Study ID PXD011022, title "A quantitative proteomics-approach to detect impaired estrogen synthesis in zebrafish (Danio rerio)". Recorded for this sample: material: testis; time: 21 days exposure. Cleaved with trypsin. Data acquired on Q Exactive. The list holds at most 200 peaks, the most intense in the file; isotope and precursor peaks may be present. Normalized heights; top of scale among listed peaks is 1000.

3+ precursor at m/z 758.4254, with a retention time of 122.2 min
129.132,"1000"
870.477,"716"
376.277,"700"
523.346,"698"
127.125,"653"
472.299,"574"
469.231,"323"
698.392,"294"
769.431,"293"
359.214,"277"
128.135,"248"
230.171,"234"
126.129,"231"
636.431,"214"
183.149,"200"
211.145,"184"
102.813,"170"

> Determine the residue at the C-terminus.
It is lysine (K).

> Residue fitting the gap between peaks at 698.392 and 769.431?
The peaks are 71.039 apart, matching alanine (A) with residue mass 71.037.

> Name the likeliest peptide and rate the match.
[+229.1629]-EIPEATPLEEVEALFK[+229.1629] [99%]

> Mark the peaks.
129.132 tag reporter; 870.477 b6; 376.277 y1; 523.346 y2; 127.125 tag reporter; 472.299 b2; 469.231 internal-PLEE; 698.392 b4; 769.431 b5; 359.214 b1; 128.135 tag reporter; 230.171 intact tag; 126.129 tag reporter; 636.431 y3; 183.149 internal-IP-CO; 211.145 internal-IP

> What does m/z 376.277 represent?
Assignment for m/z 376.277: y1, i.e. the last residue (K), charge 1+.

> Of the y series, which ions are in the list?
y1, y2 and y3.

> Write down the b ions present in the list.
b1, b2, b4, b5 and b6.

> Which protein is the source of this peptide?
La-related protein 4B isoform X1 (larp4b, A0A8M9PU52), residues 1340 to 1355.